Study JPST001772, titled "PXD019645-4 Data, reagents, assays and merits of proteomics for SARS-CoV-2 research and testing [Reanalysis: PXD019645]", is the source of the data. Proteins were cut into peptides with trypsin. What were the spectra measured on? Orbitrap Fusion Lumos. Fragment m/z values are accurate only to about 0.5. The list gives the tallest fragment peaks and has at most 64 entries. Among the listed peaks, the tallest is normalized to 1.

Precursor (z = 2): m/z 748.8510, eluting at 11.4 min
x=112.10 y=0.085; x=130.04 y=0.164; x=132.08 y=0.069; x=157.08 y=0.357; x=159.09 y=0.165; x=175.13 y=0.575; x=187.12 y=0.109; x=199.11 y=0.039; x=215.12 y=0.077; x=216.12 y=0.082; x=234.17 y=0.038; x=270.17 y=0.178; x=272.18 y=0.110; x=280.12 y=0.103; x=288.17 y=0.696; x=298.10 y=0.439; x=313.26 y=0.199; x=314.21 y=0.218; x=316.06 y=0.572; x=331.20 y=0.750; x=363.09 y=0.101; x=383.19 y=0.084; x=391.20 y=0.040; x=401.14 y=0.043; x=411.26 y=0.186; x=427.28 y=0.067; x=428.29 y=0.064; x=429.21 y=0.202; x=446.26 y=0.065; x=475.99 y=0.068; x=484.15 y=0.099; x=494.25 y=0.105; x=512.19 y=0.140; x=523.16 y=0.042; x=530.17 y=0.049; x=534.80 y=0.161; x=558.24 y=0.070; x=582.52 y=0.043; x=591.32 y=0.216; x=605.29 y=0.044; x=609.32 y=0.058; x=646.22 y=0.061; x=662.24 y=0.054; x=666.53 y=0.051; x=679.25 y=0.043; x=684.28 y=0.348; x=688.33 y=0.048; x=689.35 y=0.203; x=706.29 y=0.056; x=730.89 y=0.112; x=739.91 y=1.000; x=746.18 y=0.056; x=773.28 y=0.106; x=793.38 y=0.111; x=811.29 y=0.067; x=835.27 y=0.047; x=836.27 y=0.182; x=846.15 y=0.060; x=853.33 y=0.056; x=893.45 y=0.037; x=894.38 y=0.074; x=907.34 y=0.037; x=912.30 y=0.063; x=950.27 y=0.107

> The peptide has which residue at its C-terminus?
Arginine [R].

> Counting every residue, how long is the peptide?
Number of residues: 11.

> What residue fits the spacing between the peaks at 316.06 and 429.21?
Taking the difference yields 113.15, in agreement with leucine or isoleucine (L/I), residue mass 113.08.

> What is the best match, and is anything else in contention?
EWLTNFMEDRR
Conf.: 99%

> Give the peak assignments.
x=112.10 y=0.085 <?>; x=130.04 y=0.164 <?>; x=132.08 y=0.069 <?>; x=157.08 y=0.357 <y1-H2O>; x=159.09 y=0.165 <imm. W>; x=175.13 y=0.575 <y1>; x=187.12 y=0.109 <?>; x=199.11 y=0.039 <?>; x=215.12 y=0.077 <?>; x=216.12 y=0.082 <?>; x=234.17 y=0.038 <?>; x=270.17 y=0.178 <?>; x=272.18 y=0.110 <?>; x=280.12 y=0.103 <?>; x=288.17 y=0.696 <a2>; x=298.10 y=0.439 <b2-H2O>; x=313.26 y=0.199 <y2-H2O>; x=314.21 y=0.218 <y2-NH3>; x=316.06 y=0.572 <b2>; x=331.20 y=0.750 <y2>; x=363.09 y=0.101 <?>; x=383.19 y=0.084 <?>; x=391.20 y=0.040 <?>; x=401.14 y=0.043 <a3>; x=411.26 y=0.186 <b3-H2O>; x=427.28 y=0.067 <y6^2>; x=428.29 y=0.064 <?>; x=429.21 y=0.202 <b3>; x=446.26 y=0.065 <y3>; x=475.99 y=0.068 <?>; x=484.15 y=0.099 <y7^2>; x=494.25 y=0.105 <?>; x=512.19 y=0.140 <b4-H2O>; x=523.16 y=0.042 <?>; x=530.17 y=0.049 <b4>; x=534.80 y=0.161 <y8^2>; x=558.24 y=0.070 <y4-NH3>; x=582.52 y=0.043 <?>; x=591.32 y=0.216 <y9^2>; x=605.29 y=0.044 <?>; x=609.32 y=0.058 <?>; x=646.22 y=0.061 <?>; x=662.24 y=0.054 <?>; x=666.53 y=0.051 <?>; x=679.25 y=0.043 <?>; x=684.28 y=0.348 <y10^2>; x=688.33 y=0.048 <y5-H2O>; x=689.35 y=0.203 <y5-NH3>; x=706.29 y=0.056 <y5>; x=730.89 y=0.112 <?>; x=739.91 y=1.000 <prec-H2O^2>; x=746.18 y=0.056 <?>; x=773.28 y=0.106 <b6-H2O>; x=793.38 y=0.111 <?>; x=811.29 y=0.067 <?>; x=835.27 y=0.047 <y6-H2O>; x=836.27 y=0.182 <y6-NH3>; x=846.15 y=0.060 <?>; x=853.33 y=0.056 <y6>; x=893.45 y=0.037 <?>; x=894.38 y=0.074 <a7>; x=907.34 y=0.037 <?>; x=912.30 y=0.063 <?>; x=950.27 y=0.107 <?>